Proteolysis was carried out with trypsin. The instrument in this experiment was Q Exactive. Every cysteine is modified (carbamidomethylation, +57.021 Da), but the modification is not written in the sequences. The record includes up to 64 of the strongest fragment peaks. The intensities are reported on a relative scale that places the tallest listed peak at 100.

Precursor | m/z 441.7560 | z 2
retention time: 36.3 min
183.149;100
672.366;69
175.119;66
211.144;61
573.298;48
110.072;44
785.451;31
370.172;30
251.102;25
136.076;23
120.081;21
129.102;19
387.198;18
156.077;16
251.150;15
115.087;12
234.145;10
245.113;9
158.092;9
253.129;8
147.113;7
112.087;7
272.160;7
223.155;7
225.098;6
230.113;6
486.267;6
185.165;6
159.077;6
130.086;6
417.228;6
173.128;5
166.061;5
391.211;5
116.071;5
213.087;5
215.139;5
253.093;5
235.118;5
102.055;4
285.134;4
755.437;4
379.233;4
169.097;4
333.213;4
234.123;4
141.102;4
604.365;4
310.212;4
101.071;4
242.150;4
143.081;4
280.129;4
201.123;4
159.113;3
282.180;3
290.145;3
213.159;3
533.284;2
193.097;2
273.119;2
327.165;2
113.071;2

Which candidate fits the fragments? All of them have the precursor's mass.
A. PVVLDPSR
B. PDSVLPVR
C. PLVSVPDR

C, which is PLVSVPDR.

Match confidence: confident
Assignments:
y(1)	175.119
y(2)	290.145
y(3)	387.198
y(4)	486.267
y(5)	573.298
y(6)	672.366
y(7)	785.451
b(2)	211.144
b(3)	310.212
y(1)-NH3	158.092
y(2)-NH3	273.119
y(3)-NH3	370.172
b(4)-H2O	379.233
a(2)	183.149
int LV-CO	185.165
int PD	213.087
int LV	213.159
imm. R-NH3	112.087